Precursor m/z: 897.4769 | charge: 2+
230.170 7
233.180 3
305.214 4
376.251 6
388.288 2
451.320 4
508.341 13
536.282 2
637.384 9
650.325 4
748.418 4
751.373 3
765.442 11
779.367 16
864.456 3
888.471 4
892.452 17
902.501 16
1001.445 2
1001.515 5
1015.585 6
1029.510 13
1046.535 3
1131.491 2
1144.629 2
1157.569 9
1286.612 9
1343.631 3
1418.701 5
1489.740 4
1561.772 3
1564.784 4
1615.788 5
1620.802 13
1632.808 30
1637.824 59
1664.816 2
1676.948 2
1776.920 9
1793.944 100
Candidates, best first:
  [+304.2071]-AC[+57.0215]NELHQEGK[+304.2071] - very strong, 99%
Error: +0.3 ppm | Bond coverage: 9 of 9
What each peak is: cleaved tag at 305.21, b1 at 376.25, y1 at 451.32, y2 at 508.34, b2 at 536.28, y3 at 637.38, b3 at 650.33, y4-NH3 at 748.42, a4 at 751.37, y4 at 765.44, b4 at 779.37, a5 at 864.46, p-H2O^2 at 888.47, b5 at 892.45, y5 at 902.50, a6 at 1001.52, y6 at 1015.59, b6 at 1029.51, y7 at 1144.63, b7 at 1157.57, b8 at 1286.61, b9 at 1343.63, y9 at 1418.70, p at 1793.94

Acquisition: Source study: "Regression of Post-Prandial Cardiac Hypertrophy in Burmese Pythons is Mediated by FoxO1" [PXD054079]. Material from Python bivittatus was analysed. Sample details: material: heart ventricle tissue; mixed: pooled feeding timepoints (TMT multiplex). The protein sample was treated with trypsin for digestion. Instrument for these spectra: Q Exactive HF-X. Peaks come from MaxQuant's processed lists, in which most multiply charged fragments are given as 1+.